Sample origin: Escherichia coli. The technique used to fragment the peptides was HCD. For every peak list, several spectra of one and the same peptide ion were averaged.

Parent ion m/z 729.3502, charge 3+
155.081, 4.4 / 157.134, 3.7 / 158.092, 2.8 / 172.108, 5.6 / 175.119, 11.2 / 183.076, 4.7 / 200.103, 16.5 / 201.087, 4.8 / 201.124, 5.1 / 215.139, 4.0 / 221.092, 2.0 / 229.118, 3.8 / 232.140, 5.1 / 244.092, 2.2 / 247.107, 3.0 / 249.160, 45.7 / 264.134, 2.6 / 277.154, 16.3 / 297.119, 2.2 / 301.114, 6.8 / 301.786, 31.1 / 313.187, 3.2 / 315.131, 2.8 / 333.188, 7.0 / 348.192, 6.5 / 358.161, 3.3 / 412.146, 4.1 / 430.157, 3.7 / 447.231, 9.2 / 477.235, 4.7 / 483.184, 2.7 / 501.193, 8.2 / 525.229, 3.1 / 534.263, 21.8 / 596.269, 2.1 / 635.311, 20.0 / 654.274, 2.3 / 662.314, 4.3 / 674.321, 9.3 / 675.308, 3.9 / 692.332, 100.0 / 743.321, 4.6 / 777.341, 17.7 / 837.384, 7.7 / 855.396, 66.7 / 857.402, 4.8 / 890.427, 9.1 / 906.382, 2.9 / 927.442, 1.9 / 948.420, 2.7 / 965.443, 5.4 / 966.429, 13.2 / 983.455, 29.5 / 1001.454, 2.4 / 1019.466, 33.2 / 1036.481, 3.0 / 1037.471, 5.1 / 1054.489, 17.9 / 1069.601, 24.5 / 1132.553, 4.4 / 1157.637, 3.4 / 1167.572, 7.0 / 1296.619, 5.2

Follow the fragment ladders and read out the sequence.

Precursor record: m/z 729.3502 | charge 3+ | neutral mass 2185.029 Da.

y series, read from the C-terminus, beginning at water plus a proton (19.018):
y1 175.119: +156.101 = R
y2 232.140: +57.021 = G
y3 333.188: +101.048 = T
y4 447.231: +114.043 = N
y6 635.311: +188.080 = maybe G + M, or S + T; order not shown
y7 692.332: +57.021 = G
y8 855.396: +163.064 = Y
y9 983.455: +128.059 = Q
y10 1054.489: +71.034 = A
y11 1167.572: +113.083 = L/I
y12 1296.619: +129.047 = E
Subtract the last y ion from the whole peptide (MH+): 889.42 = a stretch that the mass alone does not identify

b ladder, starting at 1.007 for a proton, read from the N-terminus:
b2 277.154: +276.147 = maybe L/I + Y; order not shown
b3 348.192: +71.038 = A
b4 477.235: +129.043 = E
b6 662.314: +185.079 = maybe A + N, or G + Q; order not shown
b7 777.341: +115.027 = D
b8 890.427: +113.086 = L/I
b9 1019.466: +129.039 = E
b10 1132.553: +113.087 = L/I

These steps get as far as [276.147]AE[185.079]DLELAQYG[188.080]NTGR, leaving the gaps open. Mass does not tell L from I, so L stands for either.

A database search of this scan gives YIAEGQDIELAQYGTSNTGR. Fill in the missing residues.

The gap of 276.147 is YI, calculated 276.147.
The gap of 185.079 is GQ, calculated 185.080.
The gap of 188.080 is TS, calculated 188.080.
Its calculated mass is 2185.029 Da, and the precursor gives 2185.029.

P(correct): 0.99
Assignments: y1-17 = 158.092 | int(AQ-28) = 172.108 | y1 = 175.119 | int(AE-18) = 183.076 | int(AQ) = 200.103 | int(AE) = 201.087 | int(DI-28) = 201.124 | int(YG) = 221.092 | int(DI) = 229.118 | y2 = 232.140 | int(QD) = 244.092 | a2 = 249.160 | b2 = 277.154 | int(EGQ-18) = 297.119 | int(GQD) = 301.114 | int(LAQ) = 313.187 | int(EGQ) = 315.131 | y3 = 333.188 | b3 = 348.192 | int(DIE) = 358.161 | int(EGQD) = 430.157 | y4 = 447.231 | b4 = 477.235 | y6 = 635.311 | b6 = 662.314 | y7-18 = 674.321 | y7-17 = 675.308 | y7 = 692.332 | b7 = 777.341 | y8-18 = 837.384 | y8 = 855.396 | b8 = 890.427 | y9-18 = 965.443 | y9-17 = 966.429 | y9 = 983.455 | b9-18 = 1001.454 | b9 = 1019.466 | y10-18 = 1036.481 | y10-17 = 1037.471 | y10 = 1054.489 | b10 = 1132.553 | y11 = 1167.572 | y12 = 1296.619